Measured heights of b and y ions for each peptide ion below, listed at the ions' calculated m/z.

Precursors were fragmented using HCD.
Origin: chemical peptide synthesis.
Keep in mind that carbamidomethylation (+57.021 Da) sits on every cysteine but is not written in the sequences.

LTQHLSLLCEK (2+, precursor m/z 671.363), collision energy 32
749.3862	100 y(6)
862.4703	84 y(7)
999.5292	70 y(8)
436.1860	59 y(3)
500.2682	54 y(8)^2+
662.3542	48 y(5)
549.2701	34 y(4)
480.2565	31 b(4)
614.8214	30 y(10)^2+
593.3406	26 b(5)
147.1128	24 y(1)
793.4567	20 b(7)
276.1554	18 y(2)
680.3726	18 b(6)
906.5407	14 b(8)
1127.5878	9 y(9)
215.1390	8 b(2)
1066.5714	6 b(9)
1195.6140	5 b(10)
564.2975	4 y(9)^2+
343.1976	3 b(3)
1228.6354	3 y(10)

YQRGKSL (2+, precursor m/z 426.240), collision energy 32
633.3467	100 b(5)
360.6930	59 b(6)^2+
219.1339	45 y(2)
688.4100	37 y(6)
132.1019	34 y(1)
560.3515	26 y(5)
317.1770	21 b(5)^2+
448.2303	16 b(3)
720.3787	15 b(6)
292.1292	14 b(2)
505.2518	10 b(4)
344.7086	4 y(6)^2+
404.2504	3 y(4)
253.1295	1 b(4)^2+

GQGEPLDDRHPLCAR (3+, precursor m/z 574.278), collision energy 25
675.3408	100 y(11)^2+
768.3728	95 y(13)^2+
186.0873	23 b(2)
512.7589	11 y(8)^2+
739.8621	7 y(12)^2+
243.1088	5 b(3)
308.6654	5 y(5)^2+
372.1514	5 b(4)
455.2454	5 y(7)^2+
616.3235	4 y(5)
553.2547	3 b(10)^2+
570.2723	3 y(9)^2+

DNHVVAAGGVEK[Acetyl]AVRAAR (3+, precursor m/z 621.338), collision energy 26
698.9046	100 y(14)^2+
748.4388	47 y(15)^2+
649.3704	37 y(13)^2+
367.1360	22 b(3)
466.2045	19 b(4)
613.8518	15 y(12)^2+
578.3333	8 y(11)^2+
565.2729	7 b(5)
816.9683	5 y(16)^2+
636.3100	3 b(6)
175.1190	2 y(1)
407.2563	2 y(7)^2+
707.3471	2 b(7)
549.8226	1 y(10)^2+

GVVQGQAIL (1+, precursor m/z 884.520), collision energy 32
640.3413	100 b(7)
256.1656	65 b(3)
384.2242	35 b(4)
157.0972	28 b(2)
569.3042	28 b(6)
441.2456	25 b(5)
753.4254	18 b(8)
245.1860	13 y(2)
629.3617	11 y(6)
316.2231	7 y(3)
444.2816	6 y(4)

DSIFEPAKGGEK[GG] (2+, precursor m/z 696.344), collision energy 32
800.4261	100 y(7)
1076.5371	32 y(9)
929.4687	24 y(8)
316.1503	17 b(3)
400.7167	14 y(7)^2+
632.3362	11 y(5)
390.1983	10 y(2)
203.0663	7 b(2)
703.3734	6 y(6)
463.2187	5 b(4)
261.1557	4 y(1)
1189.6212	2 y(10)
538.7722	1 y(9)^2+
592.2613	1 b(5)

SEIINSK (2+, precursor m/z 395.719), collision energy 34
348.1878	100 y(3)
217.0819	70 b(2)
461.2718	68 y(4)
574.3559	60 y(5)
234.1448	59 y(2)
147.1128	22 y(1)
703.3985	5 y(6)
287.6816	1 y(5)^2+

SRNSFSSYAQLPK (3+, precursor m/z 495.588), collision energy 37
244.1656	100 y(2)
445.2154	58 b(4)
556.3453	43 y(5)
564.2902	33 y(10)^2+
592.2838	29 b(5)
223.1113	25 b(4)^2+
357.2496	20 y(3)
719.4086	17 y(6)
358.1833	16 b(3)
766.3478	16 b(7)
147.1128	15 y(1)
679.3158	12 b(6)
806.4407	11 y(7)
485.3082	8 y(4)
244.1404	7 b(2)
893.4727	7 y(8)
340.1616	4 b(6)^2+
929.4112	4 b(8)
296.6455	2 b(5)^2+
1000.4483	2 b(9)
360.2080	1 y(6)^2+
621.3117	1 y(11)^2+
1128.5068	1 b(10)

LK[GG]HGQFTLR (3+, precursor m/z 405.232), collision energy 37
721.3992	100 y(6)
175.1190	64 y(1)
429.7327	58 y(7)^2+
389.2507	56 y(3)
536.3191	52 y(4)
858.4581	38 y(7)
288.2030	26 y(2)
664.3777	18 y(5)
463.7458	6 b(7)^2+
493.2881	4 b(3)
247.1477	2 b(3)^2+
550.3096	2 b(4)

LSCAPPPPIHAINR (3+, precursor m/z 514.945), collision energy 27
556.3222	100 y(10)^2+
507.7958	29 y(9)^2+
459.2694	24 y(8)^2+
591.8408	7 y(11)^2+
917.5316	6 y(8)
361.1540	5 b(3)
201.1234	4 b(2)
432.1911	4 b(4)
1014.5844	4 y(9)
305.6746	2 y(5)^2+
410.7430	2 y(7)^2+
473.2831	2 y(4)
610.3420	2 y(5)
715.3721	2 y(13)^2+
820.4788	2 y(7)
671.8561	1 y(12)^2+
1111.6371	1 y(10)

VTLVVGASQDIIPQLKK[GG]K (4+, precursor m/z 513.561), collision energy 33
855.5411	100 y(6)
428.2742	70 y(6)^2+
598.8717	33 y(9)^2+
201.1234	24 b(2)
484.8162	17 y(7)^2+
770.4463	15 y(13)^2+
413.2758	14 b(4)
314.2074	12 b(3)
541.3582	12 y(8)^2+
968.6251	12 y(7)
147.1128	9 y(1)
569.3657	8 b(6)
706.4170	8 y(11)^2+
630.4297	7 y(4)
819.9805	6 y(14)^2+
517.3456	5 y(3)
662.9010	5 y(10)^2+
1196.7361	4 y(9)
640.4028	3 b(7)
741.9355	3 y(12)^2+
758.4883	3 y(5)
1081.7092	3 y(8)
512.3442	2 b(5)
869.5147	2 y(15)^2+